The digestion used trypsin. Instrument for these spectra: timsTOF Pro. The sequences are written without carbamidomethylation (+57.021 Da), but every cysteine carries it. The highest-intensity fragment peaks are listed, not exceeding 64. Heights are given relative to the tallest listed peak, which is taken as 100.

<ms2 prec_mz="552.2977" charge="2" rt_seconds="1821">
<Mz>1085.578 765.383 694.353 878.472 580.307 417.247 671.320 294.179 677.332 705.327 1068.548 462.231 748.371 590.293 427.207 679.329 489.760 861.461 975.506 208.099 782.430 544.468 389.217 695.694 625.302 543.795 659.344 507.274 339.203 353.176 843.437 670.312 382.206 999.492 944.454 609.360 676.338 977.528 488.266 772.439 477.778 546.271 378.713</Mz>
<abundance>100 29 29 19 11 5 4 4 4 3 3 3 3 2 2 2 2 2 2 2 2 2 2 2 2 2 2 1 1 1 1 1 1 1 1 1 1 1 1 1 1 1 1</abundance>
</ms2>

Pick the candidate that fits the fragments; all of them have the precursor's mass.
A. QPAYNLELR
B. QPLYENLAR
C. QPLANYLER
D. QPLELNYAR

The answer is C.

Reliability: 99%
Peak identities: {"765.383": "y6", "694.353": "y5", "878.472": "y7", "580.307": "y4", "417.247": "y3", "677.332": "y5-NH3", "462.231": "LANY internal", "748.371": "y6-NH3", "782.430": "b7-H2O", "339.203": "b3", "670.312": "b6-NH3", "676.338": "y5-H2O", "488.266": "y8++"}